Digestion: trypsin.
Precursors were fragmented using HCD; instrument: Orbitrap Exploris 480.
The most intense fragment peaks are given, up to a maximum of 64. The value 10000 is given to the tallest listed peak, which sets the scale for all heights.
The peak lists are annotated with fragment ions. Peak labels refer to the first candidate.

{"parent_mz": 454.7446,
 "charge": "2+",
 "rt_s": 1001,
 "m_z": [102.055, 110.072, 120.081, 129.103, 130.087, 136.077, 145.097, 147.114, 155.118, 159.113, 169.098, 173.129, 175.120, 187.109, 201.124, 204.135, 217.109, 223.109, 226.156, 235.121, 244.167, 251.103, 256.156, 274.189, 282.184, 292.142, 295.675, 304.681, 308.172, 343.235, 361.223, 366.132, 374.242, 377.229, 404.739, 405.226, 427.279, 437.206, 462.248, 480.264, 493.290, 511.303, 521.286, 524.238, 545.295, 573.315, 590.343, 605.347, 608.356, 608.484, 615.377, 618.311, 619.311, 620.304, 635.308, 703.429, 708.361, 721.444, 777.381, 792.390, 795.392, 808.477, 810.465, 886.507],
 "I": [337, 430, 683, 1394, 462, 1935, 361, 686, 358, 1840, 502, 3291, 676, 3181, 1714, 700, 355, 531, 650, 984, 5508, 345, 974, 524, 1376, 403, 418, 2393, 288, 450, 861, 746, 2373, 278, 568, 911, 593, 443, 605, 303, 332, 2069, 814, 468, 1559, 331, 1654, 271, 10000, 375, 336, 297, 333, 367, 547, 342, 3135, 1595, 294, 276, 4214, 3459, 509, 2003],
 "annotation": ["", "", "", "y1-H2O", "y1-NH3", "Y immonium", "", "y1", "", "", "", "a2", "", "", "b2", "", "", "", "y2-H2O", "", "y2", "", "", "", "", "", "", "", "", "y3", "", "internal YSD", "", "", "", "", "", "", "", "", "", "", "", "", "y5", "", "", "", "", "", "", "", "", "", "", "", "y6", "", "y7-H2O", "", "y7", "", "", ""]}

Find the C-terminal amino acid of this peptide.
Lysine, i.e. K.

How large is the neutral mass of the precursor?
907.475 Da, obtained as 2 × (m/z − 1.00728).

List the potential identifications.
LSYSDVPK
Assignment confidence: 99%

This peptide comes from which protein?
Formyltetrahydrofolate deformylase (purU, A0A4P6HQM3, Solidesulfovibrio carbinolicus), residues 83 to 90.

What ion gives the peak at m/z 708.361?
Assignment for m/z 708.361: y6, i.e. the last 6 residues (YSDVPK), charge 1+.

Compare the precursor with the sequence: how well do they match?
Theoretical m/z = 454.7398, thus error = +10.5 ppm.

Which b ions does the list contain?
b2.